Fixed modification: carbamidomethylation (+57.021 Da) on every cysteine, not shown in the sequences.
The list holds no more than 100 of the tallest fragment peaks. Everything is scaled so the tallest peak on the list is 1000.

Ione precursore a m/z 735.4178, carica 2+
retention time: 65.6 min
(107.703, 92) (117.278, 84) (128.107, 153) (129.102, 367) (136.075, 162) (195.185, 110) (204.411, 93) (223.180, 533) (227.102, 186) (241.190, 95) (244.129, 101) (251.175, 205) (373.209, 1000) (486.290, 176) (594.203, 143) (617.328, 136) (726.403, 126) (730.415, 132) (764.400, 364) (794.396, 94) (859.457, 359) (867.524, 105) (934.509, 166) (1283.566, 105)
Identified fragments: -
Plausible peptides: no reliable match
Measured neutral mass: 1468.821 Da

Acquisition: Sample organism: Homo sapiens. Conditions of this sample: run type: fraction series; material: kidney cortex biopsy, pooled; fraction: gel slice 23. For digestion, trypsin was used. Spectra from Q Exactive HF.